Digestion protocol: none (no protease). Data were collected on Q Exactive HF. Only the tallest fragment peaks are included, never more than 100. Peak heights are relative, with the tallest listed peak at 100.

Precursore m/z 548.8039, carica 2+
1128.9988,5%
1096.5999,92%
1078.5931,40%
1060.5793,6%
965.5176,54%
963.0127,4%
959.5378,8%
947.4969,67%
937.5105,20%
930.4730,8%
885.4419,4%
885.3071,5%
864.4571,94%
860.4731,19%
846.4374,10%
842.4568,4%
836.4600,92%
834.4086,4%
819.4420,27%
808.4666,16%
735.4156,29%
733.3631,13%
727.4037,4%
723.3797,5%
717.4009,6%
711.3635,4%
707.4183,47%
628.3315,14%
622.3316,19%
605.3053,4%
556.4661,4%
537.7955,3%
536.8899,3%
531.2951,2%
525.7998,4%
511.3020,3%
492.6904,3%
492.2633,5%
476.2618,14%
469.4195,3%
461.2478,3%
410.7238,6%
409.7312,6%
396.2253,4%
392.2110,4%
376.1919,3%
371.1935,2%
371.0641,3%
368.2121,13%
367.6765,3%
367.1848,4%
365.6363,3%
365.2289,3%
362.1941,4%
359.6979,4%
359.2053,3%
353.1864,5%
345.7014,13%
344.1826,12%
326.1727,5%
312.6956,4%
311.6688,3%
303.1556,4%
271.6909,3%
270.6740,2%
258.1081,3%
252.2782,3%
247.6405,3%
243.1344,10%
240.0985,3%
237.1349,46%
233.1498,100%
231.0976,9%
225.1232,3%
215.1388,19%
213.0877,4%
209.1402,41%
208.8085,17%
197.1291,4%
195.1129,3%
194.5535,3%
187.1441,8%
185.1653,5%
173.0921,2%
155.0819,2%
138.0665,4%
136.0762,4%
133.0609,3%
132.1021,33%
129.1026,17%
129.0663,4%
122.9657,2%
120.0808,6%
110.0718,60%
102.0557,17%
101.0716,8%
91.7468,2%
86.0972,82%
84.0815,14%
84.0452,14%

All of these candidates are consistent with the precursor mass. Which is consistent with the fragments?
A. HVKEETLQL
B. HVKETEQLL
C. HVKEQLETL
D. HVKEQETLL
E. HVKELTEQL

C, i.e. HVKEQLETL.

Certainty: 99%
Marked peaks: y1 (132.10), y2 (233.15), y3 (362.19), y7 (860.47), y8 (959.54), b2 (237.13), b3 (365.23), b4++ (247.64), b5 (622.33), b5++ (311.67), b6 (735.42), b6++ (368.21), b7 (864.46), y2-H2O (215.14), y3-H2O (344.18), y7-H2O (842.46), b4-H2O (476.26), b5-NH3 (605.31), b5-NH3++ (303.16), b6-H2O (717.40), b6-H2O++ (359.21), b6-NH3++ (359.70), b8-H2O (947.50), a2 (209.14), a6 (707.42), a7 (836.46), precursor (1096.60), internal-ET-H2O (213.09), internal-LE-H2O (225.12), internal-ET (231.10), internal-EQ-H2O (240.10), internal-LE (243.13), internal-EQ (258.11), internal-EQL (371.19), imm. E-H2O (84.05), imm. K-NH3 (84.08), imm. L/I (86.10), imm. Q (101.07), imm. E (102.06), imm. H (110.07)